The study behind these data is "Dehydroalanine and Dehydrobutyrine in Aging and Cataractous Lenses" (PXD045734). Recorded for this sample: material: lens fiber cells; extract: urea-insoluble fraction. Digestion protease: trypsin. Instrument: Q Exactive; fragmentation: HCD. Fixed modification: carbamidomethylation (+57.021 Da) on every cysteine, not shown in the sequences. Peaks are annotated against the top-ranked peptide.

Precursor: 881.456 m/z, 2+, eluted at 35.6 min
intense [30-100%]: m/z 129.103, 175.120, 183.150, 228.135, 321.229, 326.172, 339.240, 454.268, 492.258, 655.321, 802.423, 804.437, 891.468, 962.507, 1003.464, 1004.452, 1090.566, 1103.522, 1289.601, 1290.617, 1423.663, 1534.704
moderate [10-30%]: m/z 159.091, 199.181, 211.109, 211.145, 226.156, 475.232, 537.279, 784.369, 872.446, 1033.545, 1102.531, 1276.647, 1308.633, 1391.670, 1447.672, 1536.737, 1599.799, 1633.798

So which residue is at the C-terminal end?
Arginine, written R.

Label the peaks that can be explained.
* 175.120 = y1 +R
* 537.279 = y4 +QSF
* 804.437 = y7 +PAV
* 891.468 = y8 +S
* 962.507 = y9 +A
* 1033.545 = y10 +A
* 1090.566 = y11 +G
* 1308.633 = y12 +W(diox)
* 1423.663 = y13 +D
* 1536.737 = y14 +I
* 1633.798 = y15 +P
* 226.156 = b2 +KP
* 339.240 = b3 +I
* 454.268 = b4 +D
* 1290.617 = y12-H2O
* 321.229 = b3-H2O
* 872.446 = precursor-H2O++
* 183.150 = int. PI-CO
* 211.145 = int. PI
* 228.135 = int. VQ
* 326.172 = int. PID
* 159.091 = imm. W

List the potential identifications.
KPIDW(diox)GAASPAVQSFR (probable)

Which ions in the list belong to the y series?
y1, y4, y7, y8, y9, y10, y11, y12, y13, y14 and y15.

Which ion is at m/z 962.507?
The peak at m/z 962.507 is the ion y9, which here means the last 9 residues (ASPAVQSFR), charge 1+.

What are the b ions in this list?
b2, b3 and b4.